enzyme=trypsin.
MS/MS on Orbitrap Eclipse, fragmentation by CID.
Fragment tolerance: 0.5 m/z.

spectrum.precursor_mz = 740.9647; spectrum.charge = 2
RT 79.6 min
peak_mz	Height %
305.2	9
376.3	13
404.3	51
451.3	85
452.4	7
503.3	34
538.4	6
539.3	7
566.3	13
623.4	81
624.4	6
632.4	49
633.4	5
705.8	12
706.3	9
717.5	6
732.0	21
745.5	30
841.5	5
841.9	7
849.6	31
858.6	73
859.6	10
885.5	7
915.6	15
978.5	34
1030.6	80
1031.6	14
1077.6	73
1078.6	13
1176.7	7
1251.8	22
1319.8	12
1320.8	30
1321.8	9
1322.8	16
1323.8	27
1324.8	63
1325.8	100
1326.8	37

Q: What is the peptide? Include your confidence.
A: (+304.21)-VVELIGDK(+304.21) - very high, 99%

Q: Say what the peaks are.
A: 451.3 [y(1)+], 566.3 [y(2)+], 623.4 [y(3)+], 849.6 [y(5)+], 978.5 [y(6)+], 1077.6 [y(7)+], 539.3 [y(7)++], 404.3 [b(1)+], 503.3 [b(2)+], 632.4 [b(3)+], 745.5 [b(4)+], 858.6 [b(5)+], 915.6 [b(6)+], 1030.6 [b(7)+], 841.5 [b(5)-NH3+], 376.3 [a(1)+], 717.5 [a(4)+], 732.0 [precursor-H2O++], 452.4 [y(1)+ isotope], 624.4 [y(3)+ isotope], 633.4 [b(3)+ isotope], 859.6 [b(5)+ isotope], 1031.6 [b(7)+ isotope], 1078.6 [y(7)+ isotope]

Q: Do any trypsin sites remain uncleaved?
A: Zero missed sites.